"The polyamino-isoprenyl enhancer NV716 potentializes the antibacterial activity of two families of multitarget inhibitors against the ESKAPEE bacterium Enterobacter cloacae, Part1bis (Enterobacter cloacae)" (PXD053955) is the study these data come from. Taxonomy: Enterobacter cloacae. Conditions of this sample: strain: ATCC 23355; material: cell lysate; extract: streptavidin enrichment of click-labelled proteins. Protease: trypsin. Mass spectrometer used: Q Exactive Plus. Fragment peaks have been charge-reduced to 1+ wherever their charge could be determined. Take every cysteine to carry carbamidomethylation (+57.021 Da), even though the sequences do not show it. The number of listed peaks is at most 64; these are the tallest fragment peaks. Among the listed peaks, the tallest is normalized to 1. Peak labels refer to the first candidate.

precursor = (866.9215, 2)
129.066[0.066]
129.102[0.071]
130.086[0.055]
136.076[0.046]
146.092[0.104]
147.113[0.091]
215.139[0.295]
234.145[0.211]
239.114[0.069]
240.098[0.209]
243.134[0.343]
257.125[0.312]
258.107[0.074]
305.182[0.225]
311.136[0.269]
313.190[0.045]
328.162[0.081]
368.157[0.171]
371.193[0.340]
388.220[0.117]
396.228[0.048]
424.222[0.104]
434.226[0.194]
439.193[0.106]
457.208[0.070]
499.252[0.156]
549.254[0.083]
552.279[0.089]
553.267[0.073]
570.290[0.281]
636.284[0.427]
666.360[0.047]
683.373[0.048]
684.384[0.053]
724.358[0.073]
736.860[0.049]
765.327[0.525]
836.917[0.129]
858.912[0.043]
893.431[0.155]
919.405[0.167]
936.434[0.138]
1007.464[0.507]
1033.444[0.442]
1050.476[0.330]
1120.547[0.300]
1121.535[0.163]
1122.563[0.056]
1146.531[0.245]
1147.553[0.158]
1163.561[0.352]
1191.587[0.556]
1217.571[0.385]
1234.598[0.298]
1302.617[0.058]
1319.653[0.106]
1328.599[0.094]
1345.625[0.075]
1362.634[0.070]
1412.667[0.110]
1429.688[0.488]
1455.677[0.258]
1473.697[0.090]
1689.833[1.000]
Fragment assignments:
129.102 y1-H2O
130.086 y1-NH3
147.113 y1
215.139 a2
234.145 y2
240.098 int EQ-H2O
243.134 b2
257.125 int QQ
258.107 int EQ
305.182 y3
313.190 int QAL
328.162 int QQA
371.193 b3
434.226 y4
457.208 int EQQA
499.252 b4
549.254 y5
552.279 b5-H2O
553.267 b5-NH3
570.290 b5
636.284 y6
683.373 b6
736.860 y13-H2O^2
765.327 y7
919.405 y8-NH3
936.434 y8
1033.444 y9-NH3
1050.476 y9
1146.531 y10-NH3
1163.561 y10
1217.571 y11-NH3
1234.598 y11
1345.625 y12-NH3
1473.697 y13-NH3
Best candidate: LEQQALNK[+43.0058]ESDEASK (90%)
Chemical formula: C70H117N21O30 | Calculated monoisotopic mass: 1731.8275 Da | Precursor mass error: +0.5 ppm | Explained intensity: 55% | Bond coverage: 13 of 14 | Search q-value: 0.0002 | Species: Enterobacter cloacae | Neutral mass: 1731.828 Da